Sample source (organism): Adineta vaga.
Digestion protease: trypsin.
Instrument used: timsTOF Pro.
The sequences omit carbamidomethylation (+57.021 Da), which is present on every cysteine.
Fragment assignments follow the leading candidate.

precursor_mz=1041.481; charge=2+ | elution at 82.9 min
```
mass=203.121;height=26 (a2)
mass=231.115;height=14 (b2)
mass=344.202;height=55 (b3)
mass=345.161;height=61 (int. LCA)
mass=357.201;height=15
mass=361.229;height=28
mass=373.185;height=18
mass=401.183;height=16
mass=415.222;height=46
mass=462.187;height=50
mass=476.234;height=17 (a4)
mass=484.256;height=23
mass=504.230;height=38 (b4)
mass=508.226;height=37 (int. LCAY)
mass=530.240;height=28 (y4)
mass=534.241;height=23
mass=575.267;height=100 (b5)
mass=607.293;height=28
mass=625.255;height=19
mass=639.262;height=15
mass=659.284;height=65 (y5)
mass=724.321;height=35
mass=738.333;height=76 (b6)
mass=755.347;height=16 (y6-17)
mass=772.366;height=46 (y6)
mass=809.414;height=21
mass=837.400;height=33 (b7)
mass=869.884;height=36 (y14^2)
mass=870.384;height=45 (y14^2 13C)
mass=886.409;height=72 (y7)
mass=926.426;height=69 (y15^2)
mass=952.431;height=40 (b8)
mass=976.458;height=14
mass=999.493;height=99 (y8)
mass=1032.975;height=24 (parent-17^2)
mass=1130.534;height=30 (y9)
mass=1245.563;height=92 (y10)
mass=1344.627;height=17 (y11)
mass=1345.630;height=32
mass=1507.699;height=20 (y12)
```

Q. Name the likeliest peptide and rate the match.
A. MVLCAYVDMLNLEDHMK
Confidence in the match: confident

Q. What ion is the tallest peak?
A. The ion b5 accounts for m/z 575.267: the first 5 residues (MVLCA), charge 1+.

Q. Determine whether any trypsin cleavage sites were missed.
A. Zero missed sites.

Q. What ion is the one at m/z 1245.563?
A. mz=1245.563; ion=y10; description=the last 10 residues (DMLNLEDHMK), charge 1+